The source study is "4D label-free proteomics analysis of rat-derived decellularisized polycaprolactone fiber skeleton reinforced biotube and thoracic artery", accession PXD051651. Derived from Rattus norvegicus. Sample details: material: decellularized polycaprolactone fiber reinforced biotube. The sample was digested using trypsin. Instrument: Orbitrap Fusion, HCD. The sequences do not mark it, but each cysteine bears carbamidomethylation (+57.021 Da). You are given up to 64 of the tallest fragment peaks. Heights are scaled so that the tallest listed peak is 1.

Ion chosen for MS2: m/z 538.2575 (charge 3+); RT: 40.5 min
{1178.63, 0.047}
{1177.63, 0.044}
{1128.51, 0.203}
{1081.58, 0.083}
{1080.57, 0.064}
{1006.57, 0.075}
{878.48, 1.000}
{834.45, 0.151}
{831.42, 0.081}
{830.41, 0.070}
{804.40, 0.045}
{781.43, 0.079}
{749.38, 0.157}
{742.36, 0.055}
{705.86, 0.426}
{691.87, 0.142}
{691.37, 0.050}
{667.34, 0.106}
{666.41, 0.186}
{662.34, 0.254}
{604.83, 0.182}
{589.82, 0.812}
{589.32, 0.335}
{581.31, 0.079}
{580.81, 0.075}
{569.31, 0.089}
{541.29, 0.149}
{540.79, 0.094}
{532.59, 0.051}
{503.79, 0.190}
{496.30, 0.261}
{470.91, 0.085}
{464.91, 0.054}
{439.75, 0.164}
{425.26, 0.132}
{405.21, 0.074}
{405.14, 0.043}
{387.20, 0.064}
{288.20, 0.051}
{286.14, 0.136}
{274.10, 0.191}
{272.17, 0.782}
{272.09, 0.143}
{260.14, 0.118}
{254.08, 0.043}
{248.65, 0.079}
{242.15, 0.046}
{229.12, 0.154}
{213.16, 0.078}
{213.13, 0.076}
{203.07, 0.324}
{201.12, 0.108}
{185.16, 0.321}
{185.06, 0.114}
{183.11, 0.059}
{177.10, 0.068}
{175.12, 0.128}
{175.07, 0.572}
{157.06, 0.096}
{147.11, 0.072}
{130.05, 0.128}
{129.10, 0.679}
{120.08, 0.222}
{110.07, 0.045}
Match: DSSDAMKPDGIAHIR (90%)
Elemental formula: C66H109N21O24S | Mass error: -10.4 ppm | Share of listed intensity explained: 48% | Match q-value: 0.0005 | Neutral mass: 1611.751 Da | Specificity: one end was not made by the enzyme
Annotated peaks: 878.48 [y8]; 175.07 [a2]; 705.86 [y13^2]; 203.07 [b2]; 496.30 [y4]; 662.34 [y12^2]; 274.10 [int(SDA)]; 503.79 [y9^2]; 666.41 [y6]; 604.83 [y11^2]; 439.75 [y8^2]; 749.38 [y14^2]; 272.09 [b3-H2O]; 286.14 [int(DGI)]; 425.26 [y3]; 175.12 [y1]; 260.14 [int(MK)]; 185.06 [b2-H2O]; 569.31 [y10^2]; 470.91 [y13^3]; 248.65 [y4^2]; 781.43 [y7]; 213.13 [y3^2]; 1006.57 [y9]; 288.20 [y2]; 532.59 [parent-NH3^3]; 242.15 [int(GIA)]; 110.07 [immonium H]